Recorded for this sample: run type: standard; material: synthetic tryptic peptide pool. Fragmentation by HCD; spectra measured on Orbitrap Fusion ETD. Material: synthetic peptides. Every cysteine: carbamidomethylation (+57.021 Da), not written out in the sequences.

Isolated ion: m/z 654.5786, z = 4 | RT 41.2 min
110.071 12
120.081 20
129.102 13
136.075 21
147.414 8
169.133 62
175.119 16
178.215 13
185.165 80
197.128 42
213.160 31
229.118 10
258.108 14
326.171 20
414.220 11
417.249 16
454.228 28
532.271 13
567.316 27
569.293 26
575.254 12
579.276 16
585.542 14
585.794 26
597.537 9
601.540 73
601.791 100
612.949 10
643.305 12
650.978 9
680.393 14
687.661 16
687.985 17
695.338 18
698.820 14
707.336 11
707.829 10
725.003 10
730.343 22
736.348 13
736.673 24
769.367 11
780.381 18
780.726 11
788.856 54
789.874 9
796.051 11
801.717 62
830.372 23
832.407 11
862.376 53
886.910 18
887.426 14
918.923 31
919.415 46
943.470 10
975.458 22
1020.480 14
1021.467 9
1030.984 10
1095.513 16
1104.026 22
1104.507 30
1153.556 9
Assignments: y1 (175.12) | y3 (417.25) | y4 (532.27) | y5 (695.34) | y6 (832.41) | y7 (919.42) | y8 (1020.48) | y9²⁺ (579.28) | y10²⁺ (643.31) | y11²⁺ (707.34) | y12²⁺ (788.86) | y13²⁺ (862.38) | y13³⁺ (575.25) | y14²⁺ (918.92) | y14³⁺ (612.95) | y15²⁺ (975.46) | y17²⁺ (1104.03) | y17³⁺ (736.35) | y18²⁺ (1153.56) | y18³⁺ (769.37) | y19³⁺ (801.72) | y19⁴⁺ (601.54) | b2 (213.16) | y11-NH3²⁺ (698.82) | y13-CH4SO²⁺ (830.37) | y14-CH4SO²⁺ (886.91) | y15-CH4SO²⁺ (943.47) | y16-NH3²⁺ (1030.98) | y17-NH3²⁺ (1095.51) | a2 (185.17) | internal VP-CO (169.13) | internal VP (197.13) | internal VE (229.12) | internal EQ (258.11) | internal PVE (326.17) | internal PVEQ (454.23) | internal PVEQL (567.32) | internal PVEQLL (680.39) | imm. H (110.07) | imm. Y (136.08) | y19⁴⁺ M+1 (601.79) | y11²⁺ M+1 (707.83) | y17³⁺ M+1 (736.67) | y14-CH4SO²⁺ M+1 (887.43) | y8 M+1 (1021.47)
Top candidate: LVPVEQLLM[+15.9949]YQQHTSHYDLER
Match confidence: 0.99
Modified residues: oxidation on M9
Elemental formula: C116H179N31O36S
Mass error: +0.1 ppm
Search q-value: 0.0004
Measured neutral mass: 2614.285 Da
Order not fixed by the main ion series: L1-V2, E5-Q6, L19-E20